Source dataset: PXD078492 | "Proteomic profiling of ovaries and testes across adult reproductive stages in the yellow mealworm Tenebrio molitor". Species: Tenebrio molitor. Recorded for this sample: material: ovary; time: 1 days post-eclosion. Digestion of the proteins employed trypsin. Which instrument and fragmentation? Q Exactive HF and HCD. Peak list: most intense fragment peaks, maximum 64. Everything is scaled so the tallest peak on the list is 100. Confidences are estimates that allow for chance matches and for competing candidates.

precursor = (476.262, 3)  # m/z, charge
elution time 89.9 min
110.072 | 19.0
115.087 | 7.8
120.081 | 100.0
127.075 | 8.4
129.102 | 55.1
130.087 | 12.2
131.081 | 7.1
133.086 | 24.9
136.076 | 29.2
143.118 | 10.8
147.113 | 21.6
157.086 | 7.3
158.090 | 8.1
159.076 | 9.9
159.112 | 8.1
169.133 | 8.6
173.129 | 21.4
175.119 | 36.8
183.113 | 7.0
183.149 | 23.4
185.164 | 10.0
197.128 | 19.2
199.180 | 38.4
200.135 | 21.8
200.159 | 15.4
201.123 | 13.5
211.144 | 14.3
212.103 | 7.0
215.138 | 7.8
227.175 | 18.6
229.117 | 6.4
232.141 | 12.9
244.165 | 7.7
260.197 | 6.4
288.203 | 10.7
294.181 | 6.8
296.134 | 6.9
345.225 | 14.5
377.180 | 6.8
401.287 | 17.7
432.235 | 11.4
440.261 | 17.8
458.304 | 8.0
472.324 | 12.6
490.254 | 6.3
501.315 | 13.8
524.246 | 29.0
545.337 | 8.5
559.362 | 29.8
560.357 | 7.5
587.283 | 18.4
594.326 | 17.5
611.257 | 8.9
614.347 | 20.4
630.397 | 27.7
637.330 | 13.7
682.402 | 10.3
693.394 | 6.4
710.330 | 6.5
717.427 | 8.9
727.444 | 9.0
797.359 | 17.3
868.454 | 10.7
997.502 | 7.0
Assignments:
immonium F: 120.081
y1-H2O: 129.102
b4: 524.246
y1: 147.113
immonium H: 110.072
y5: 594.326
b5: 637.330
y1-NH3: 130.087
b1: 159.076
a1: 131.081
b2: 296.134
y6: 693.394
Top hit: (cam)-THLDLPVFNSVK
How sure: fair, 70%
Measured neutral mass: 1425.764 Da